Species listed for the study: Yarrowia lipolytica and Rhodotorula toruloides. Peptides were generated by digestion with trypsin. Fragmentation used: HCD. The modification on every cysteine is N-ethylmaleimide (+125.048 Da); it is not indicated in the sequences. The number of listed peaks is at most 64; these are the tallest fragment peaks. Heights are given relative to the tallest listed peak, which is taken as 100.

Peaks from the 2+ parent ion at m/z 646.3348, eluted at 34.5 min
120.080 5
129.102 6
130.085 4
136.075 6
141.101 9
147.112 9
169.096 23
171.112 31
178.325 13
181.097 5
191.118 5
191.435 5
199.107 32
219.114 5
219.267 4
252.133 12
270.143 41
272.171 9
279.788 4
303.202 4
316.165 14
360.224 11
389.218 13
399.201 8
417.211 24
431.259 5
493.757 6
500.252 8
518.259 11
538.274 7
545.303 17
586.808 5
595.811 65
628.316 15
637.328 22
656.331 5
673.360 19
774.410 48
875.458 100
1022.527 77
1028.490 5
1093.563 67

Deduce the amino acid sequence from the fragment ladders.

The precursor, m/z 646.3348 with charge state 2+, has neutral mass 1290.655 Da.

y ions in order from the C-terminus, measured from water plus a proton (19.018):
y1 147.112: +128.094 = K
y? 303.202: +156.090 = a gap (could be R, or G + V, in either order)
y? 360.224: +57.022 = G
y? 431.259: +71.035 = A
y? 545.303: +114.044 = N
y? 673.360: +128.057 = Q
y? 774.410: +101.050 = T
y? 875.458: +101.048 = T
y? 1022.527: +147.069 = F
y? 1093.563: +71.036 = A
Gap from the last y ion to MH+: 198.10 = a gap (could be P + T, in either order)

In the b series, reading runs from the N-terminus and begins at a proton (1.007):
b2 199.107: +198.100 = a gap (could be P + T, in either order)
b3 270.143: +71.036 = A
b4 417.211: +147.068 = F
b5 518.259: +101.048 = T

The steps fix <198.100>AFTTQNAG<156.090>K, where a mass stands for residues that they leave open.

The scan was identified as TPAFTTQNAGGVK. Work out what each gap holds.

198.100 = TP (calculated 198.100)
156.090 = GV (calculated 156.090)
Its calculated mass is 1290.657 Da, and the precursor gives 1290.655.

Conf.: confident
Ions assigned:
120.080 F immonium
129.102 y1-H2O+
130.085 y1-NH3+
141.101 PA-CO internal
147.112 y1+
169.096 PA internal
171.112 a2+
181.097 b2-H2O+
191.118 AF-CO internal
199.107 b2+
219.114 AF internal
252.133 b3-H2O+
270.143 b3+
303.202 y3+
316.165 PAF internal
360.224 y4+
389.218 a4+
399.201 b4-H2O+
417.211 b4+
431.259 y5+
500.252 b5-H2O+
518.259 b5+
538.274 y11-H2O++
545.303 y6+
586.808 y12-H2O++
595.811 y12++
637.328 precursor-H2O++
656.331 y7-NH3+
673.360 y7+
774.410 y8+
875.458 y9+
1022.527 y10+
1028.490 b11-H2O+
1093.563 y11+